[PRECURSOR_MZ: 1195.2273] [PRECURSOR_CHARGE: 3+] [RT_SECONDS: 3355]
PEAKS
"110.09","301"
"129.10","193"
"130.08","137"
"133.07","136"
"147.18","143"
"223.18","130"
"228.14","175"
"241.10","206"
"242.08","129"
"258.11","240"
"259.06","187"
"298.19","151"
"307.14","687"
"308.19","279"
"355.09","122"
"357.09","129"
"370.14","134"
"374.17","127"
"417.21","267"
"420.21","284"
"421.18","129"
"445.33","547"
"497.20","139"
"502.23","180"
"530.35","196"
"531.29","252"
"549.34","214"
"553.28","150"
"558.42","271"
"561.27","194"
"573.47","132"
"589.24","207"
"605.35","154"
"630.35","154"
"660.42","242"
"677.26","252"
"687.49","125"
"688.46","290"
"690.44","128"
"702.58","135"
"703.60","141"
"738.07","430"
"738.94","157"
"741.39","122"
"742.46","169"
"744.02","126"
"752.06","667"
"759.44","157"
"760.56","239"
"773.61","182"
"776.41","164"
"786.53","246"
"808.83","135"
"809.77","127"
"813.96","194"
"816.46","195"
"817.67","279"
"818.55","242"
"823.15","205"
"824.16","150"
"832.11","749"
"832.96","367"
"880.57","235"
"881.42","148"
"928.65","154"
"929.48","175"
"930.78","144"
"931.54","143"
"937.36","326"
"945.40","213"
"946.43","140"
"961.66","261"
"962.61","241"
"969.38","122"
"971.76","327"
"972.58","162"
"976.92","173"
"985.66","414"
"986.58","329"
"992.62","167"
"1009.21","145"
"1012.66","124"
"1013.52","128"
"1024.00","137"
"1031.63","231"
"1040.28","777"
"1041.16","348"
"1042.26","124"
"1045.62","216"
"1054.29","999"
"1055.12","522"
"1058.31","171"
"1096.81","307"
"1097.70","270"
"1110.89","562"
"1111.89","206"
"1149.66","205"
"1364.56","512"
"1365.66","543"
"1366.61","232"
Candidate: RESEKENYLSEHC[Carbamidomethyl]PPLHIPGSMSEVQELC[Carbamidomethyl]K
Match confidence: 98%
Modifications: carbamidomethylation on C13 and carbamidomethylation on C29
Molecular formula: C151H239N43O52S3
Backbone bonds with an ion: 17 of 29
Protein match: Troponin I, fast skeletal muscle (Tnni2, P13412)
Location: 37-66
Taxon: Mus musculus
Order taken from the database: R1-E4, N7-L9, S10-E11, P15-H17, P19-M22, S23-E24
Fragment ions: y1 +K = 147.18, y2 +C[Carbamidomethyl] = 307.14, y3 +L = 420.21, y4 +E = 549.34, y5 +Q = 677.26, y6 +V = 776.41, y8 +SE = 992.62, y12 = 1364.56, y17²⁺ = 961.66, b4 = 502.23, b5 +K = 630.35, b6 +E = 759.44, b9 +NYL = 1149.66, b11 +SE = 1365.66, b12²⁺ +H = 752.06, b13²⁺ +C[Carbamidomethyl] = 832.11, b14²⁺ +P = 880.57, b17²⁺ +PLH = 1054.29, b18²⁺ +I = 1110.89, y4-H2O = 531.29, b3-H2O = 355.09, b6-H2O = 741.39, a2 = 258.11, a1 or y1-H2O = 129.10, b16²⁺ or y25³⁺ = 985.66, immonium H = 110.09, b11 M+1 = 1366.61

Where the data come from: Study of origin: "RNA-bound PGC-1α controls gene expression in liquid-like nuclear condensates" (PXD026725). The biological source of the sample is Mus musculus. Enzyme used for proteolysis: trypsin. Fragments were measured at unit resolution, so match them within 0.5 m/z.